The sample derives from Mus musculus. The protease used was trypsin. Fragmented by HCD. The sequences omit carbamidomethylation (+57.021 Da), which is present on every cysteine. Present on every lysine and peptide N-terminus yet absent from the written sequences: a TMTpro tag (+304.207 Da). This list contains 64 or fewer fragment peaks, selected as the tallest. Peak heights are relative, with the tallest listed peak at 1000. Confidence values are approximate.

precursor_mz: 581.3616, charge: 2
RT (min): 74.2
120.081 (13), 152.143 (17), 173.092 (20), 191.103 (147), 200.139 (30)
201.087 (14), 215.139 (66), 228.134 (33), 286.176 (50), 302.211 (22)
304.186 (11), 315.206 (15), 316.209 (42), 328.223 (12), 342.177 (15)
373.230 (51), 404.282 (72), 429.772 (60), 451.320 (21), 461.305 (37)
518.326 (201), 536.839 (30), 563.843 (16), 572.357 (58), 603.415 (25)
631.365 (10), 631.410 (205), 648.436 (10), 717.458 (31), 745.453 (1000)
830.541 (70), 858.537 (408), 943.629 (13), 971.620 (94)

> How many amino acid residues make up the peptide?
A total of 9 residues.

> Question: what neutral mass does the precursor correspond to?
Using (m/z − 1.00728) × 2, the mass is 1160.709 Da.

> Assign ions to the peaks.
191.103 (y2), 304.186 (y3), 404.282 (b1), 461.305 (b2), 518.326 (b3), 631.410 (b4), 745.453 (b5), 858.537 (b6), 971.620 (b7), 173.092 (y2-H2O), 286.176 (y3-H2O), 603.415 (a4), 717.458 (a5), 830.541 (a6), 943.629 (a7), 572.357 (precursor-H2O++), 200.139 (IN-CO internal), 215.139 (LT internal), 228.134 (IN internal), 328.223 (LLT internal), 342.177 (GGIN internal)

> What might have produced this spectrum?
VGGINLLTA
How sure: secure, 99%